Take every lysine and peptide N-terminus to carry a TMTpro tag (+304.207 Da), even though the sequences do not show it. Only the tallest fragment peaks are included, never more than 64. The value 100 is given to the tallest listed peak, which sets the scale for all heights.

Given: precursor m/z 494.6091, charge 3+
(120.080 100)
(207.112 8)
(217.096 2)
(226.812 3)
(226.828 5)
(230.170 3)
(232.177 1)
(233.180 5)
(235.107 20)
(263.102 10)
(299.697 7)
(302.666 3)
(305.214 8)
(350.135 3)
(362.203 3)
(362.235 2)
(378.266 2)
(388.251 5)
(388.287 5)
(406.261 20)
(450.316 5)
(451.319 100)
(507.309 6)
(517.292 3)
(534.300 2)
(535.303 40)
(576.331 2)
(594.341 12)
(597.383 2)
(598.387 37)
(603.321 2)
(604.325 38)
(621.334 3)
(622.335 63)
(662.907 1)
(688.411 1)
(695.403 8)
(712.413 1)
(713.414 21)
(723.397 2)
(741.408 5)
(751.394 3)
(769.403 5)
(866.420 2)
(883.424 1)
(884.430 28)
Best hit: TESFDFK
Conf.: confident
Modified residues: only the fixed ones; Share of listed intensity explained: 90%; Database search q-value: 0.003; Measured neutral mass: 1480.805 Da
Peak assignments: 451.319 [y1+], 598.387 [y2+], 299.697 [y2++], 713.414 [y3+], 406.261 [b1+], 535.303 [b2+], 622.335 [b3+], 769.403 [b4+], 884.430 [b5+], 695.403 [y3-H2O+], 517.292 [b2-H2O+], 604.325 [b3-H2O+], 751.394 [b4-H2O+], 866.420 [b5-H2O+], 378.266 [a1+], 507.309 [a2+], 594.341 [a3+], 741.408 [prec++], 207.112 [SF-CO internal], 217.096 [SF-H2O internal], 235.107 [SF internal], 263.102 [FD internal], 350.135 [SFD internal], 120.080 [imm(F)], 305.214 [tag ion]

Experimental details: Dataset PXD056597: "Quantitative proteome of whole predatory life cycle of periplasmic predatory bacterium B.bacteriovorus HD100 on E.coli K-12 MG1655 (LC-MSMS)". Sample organism: Bdellovibrio bacteriovorus HD100. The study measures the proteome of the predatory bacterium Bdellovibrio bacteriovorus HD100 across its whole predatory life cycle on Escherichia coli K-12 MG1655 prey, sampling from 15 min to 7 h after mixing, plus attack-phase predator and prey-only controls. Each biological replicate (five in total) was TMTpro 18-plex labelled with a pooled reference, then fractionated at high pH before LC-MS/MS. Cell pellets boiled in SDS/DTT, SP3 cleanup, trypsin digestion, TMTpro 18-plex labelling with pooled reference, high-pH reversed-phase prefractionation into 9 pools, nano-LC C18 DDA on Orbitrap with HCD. Sample details: strain: HD100 and K-12 MG1655; material: cell pellet; genotype: wild type; medium: Ca/HEPES buffer. Cleavage enzyme: trypsin. Spectra were acquired on Orbitrap Fusion Lumos.